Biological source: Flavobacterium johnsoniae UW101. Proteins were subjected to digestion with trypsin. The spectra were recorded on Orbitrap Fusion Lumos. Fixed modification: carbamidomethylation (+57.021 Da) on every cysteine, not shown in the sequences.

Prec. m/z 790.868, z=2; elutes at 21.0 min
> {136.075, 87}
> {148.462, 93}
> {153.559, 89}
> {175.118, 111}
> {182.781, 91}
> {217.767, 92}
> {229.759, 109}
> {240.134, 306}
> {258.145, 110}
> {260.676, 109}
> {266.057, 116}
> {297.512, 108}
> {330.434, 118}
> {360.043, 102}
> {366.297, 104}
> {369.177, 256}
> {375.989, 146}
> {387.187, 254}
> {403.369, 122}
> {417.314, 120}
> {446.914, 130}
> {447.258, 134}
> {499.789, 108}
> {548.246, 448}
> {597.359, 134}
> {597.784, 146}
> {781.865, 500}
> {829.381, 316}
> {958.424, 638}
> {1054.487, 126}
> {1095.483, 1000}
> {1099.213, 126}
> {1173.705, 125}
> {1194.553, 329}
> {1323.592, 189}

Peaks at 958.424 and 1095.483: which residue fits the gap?
Gap: 137.059 | Match: histidine (H) | Residue mass: 137.059

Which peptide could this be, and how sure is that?
EKEVHEQYEYAR 99%

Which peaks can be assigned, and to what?
175.12,y1
829.38,y6
958.42,y7
1095.48,y8
548.25,y8²⁺
1194.55,y9
597.78,y9²⁺
1323.59,y10
258.15,b2
387.19,b3
240.13,b2-H2O
369.18,b3-H2O
781.87,p-H2O²⁺
136.08,Imm-Y

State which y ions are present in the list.
y1, y6, y7, y8, y9 and y10.

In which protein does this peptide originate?
2TM domain-containing protein (Fjoh_1469, A5FJX3), residues 2 to 13.

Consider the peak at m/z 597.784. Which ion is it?
mz=597.784; ion=y9²⁺; description=the last 9 residues (VHEQYEYAR), charge 2+